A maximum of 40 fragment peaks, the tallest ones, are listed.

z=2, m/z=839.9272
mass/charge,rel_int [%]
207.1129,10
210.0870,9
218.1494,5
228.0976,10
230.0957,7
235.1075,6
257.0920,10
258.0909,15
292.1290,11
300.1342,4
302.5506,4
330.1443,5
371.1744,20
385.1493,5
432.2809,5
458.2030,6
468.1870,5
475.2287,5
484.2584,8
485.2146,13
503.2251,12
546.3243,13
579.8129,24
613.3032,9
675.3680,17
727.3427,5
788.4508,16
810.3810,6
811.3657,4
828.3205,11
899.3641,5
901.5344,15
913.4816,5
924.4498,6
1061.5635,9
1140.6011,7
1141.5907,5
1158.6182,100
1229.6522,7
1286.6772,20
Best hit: GTSFGAPC[+57.0215]LLENTLAK (0.99)
Molecular formula: C73H119N19O24S; Mass error: +0.1 ppm; Bonds covered: 10 of 15; Source protein: glutamate-1-semialdehyde 2,1-aminomutase (KK1_024459, A0A151SFI4); Residues: 126-141; Taxon: Cajanus cajan; Measured neutral mass: 1677.840 Da
Identified fragments: y10+ 1158.62, y10++ 579.81, y12+ 1286.68, PC[+57.0215]L internal 371.17, y6+ 675.37, y7+ 788.45, PC[+57.0215] internal 258.09, y8+ 901.53, y5+ 546.32, b6-H2O+ 503.23, SFG internal 292.13, SF-CO internal 207.11, b3-H2O+ 228.10, y9+ 1061.56, PC[+57.0215]LLE internal 613.30, PC[+57.0215]LL internal 484.26, y10-H2O+ 1140.60, y11+ 1229.65, PC[+57.0215]-CO internal 230.10, SF internal 235.11, y2+ 218.15, y10-NH3+ 1141.59, PC[+57.0215]LLEN internal 727.34, y4+ 432.28

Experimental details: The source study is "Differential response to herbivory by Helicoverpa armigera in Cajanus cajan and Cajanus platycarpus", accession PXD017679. Sample origin: Cajanus cajan. Sample conditions: material: leaf. Proteins were cut into peptides with trypsin. Spectra were acquired on Q Exactive HF.